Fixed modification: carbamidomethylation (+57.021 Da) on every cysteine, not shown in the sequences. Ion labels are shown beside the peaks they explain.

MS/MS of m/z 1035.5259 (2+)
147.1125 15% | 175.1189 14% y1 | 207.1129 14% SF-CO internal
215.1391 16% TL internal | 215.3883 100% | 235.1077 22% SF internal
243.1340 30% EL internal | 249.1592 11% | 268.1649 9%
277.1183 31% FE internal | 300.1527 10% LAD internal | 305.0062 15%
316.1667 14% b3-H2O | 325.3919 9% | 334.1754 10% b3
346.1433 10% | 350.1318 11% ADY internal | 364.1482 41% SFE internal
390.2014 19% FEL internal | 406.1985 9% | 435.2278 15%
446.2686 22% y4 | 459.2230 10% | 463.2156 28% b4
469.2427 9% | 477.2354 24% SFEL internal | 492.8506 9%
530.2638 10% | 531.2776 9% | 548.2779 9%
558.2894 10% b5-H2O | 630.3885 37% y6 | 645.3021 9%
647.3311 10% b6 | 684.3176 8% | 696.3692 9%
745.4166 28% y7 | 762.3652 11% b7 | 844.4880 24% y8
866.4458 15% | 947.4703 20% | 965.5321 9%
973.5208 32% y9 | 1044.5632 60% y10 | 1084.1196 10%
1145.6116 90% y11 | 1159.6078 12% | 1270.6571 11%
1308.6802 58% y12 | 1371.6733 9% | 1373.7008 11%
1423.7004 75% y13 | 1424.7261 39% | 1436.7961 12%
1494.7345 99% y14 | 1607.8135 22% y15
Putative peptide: VSFELADYTAEVDALGTLR, 0.99
Mods: none
Calculated monoisotopic mass: 2069.0317 Da
Mass error: +2.7 ppm
Bond coverage: 13 of 18
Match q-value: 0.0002
Neutral mass: 2069.037 Da

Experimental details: Proteins were digested with trypsin. Peptides were fragmented with HCD and the spectra were recorded on Q Exactive HF-X.